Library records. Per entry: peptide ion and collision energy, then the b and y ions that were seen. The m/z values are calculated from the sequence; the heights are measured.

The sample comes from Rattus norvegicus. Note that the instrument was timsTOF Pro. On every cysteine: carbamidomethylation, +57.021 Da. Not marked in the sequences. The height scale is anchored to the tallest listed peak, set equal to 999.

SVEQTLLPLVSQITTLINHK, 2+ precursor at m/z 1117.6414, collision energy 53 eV
444.21	904	b4
511.30	809	y4
545.26	654	b5
658.34	999	b6
771.42	369	b7
826.48	297	y7
868.48	440	b8
1080.63	452	b10
1154.65	107	y10
1253.72	274	y11
1463.86	583	y13
1576.94	238	y14

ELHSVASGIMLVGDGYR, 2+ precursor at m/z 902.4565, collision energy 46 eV
380.19	823	b3
566.29	132	b5
567.25	705	y5
894.47	514	b9
1167.58	867	y11
1237.66	999	b12
1424.72	162	y14
1561.78	970	y15

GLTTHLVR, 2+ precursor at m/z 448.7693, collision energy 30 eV
274.19	50	y2
387.27	958	y3
510.27	87	b5
524.33	611	y4
623.35	278	b6
625.38	721	y5
722.42	255	b7
726.43	999	y6
839.51	233	y7

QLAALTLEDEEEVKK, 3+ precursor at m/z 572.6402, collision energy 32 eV
242.15	938	b2
374.28	712	y3
381.21	817	y6(2+)
438.72	999	y7(2+)
497.31	686	b5
559.78	764	y9(2+)
598.36	443	b6
610.31	825	y10(2+)
632.36	434	y5
666.85	539	y11(2+)
761.40	209	y6
785.40	452	b14(2+)
876.43	495	y7
1005.47	530	y8
1084.55	634	b10
1118.56	287	y9
1219.61	87	y10

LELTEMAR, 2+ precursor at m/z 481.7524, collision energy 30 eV
243.13	216	b2
246.16	132	y2
356.22	96	b3
377.20	189	y3
506.24	493	y4
586.31	74	b5
607.29	999	y5
720.37	752	y6
849.41	372	y7

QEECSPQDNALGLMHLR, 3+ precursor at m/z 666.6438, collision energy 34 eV
420.25	849	y7(2+)
425.26	200	y3
547.18	763	b4
556.30	307	y4
570.30	663	y10(2+)
634.21	86	b5
634.33	749	y11(2+)
682.86	649	y12(2+)
726.37	492	y13(2+)
726.41	999	y6
839.49	364	y7
859.33	71	b7
870.91	471	y15(2+)
910.53	314	y8
974.35	407	b8
1024.57	428	y9
1139.60	350	y10
1159.43	514	b10

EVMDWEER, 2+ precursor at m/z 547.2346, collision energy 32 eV
304.16	397	y2
433.20	860	y3
619.28	946	y4
734.31	999	y5
865.35	900	y6
964.42	238	y7

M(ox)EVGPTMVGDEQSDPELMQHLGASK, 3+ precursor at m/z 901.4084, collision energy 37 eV
277.09	999	b2
376.15	771	b3
433.18	154	b4
530.23	429	b5
631.28	577	b6
770.87	60	y14(2+)
835.40	342	y15(2+)
861.38	302	b8
921.42	577	y17(2+)
970.95	583	y18(2+)
1036.47	275	y19(2+)
1114.47	255	b20(2+)
1135.53	396	y21(2+)
1164.04	416	y22(2+)
1171.01	402	b21(2+)
1213.57	583	y23(2+)

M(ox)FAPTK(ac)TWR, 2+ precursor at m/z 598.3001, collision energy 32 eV
295.11	238	b2
366.15	519	b3
462.25	103	y3
564.25	126	b5
632.35	117	y4
733.40	141	y5
734.35	81	b6
830.45	999	y6
835.40	169	b7
901.49	185	y7
1021.48	90	b8
1048.56	137	y8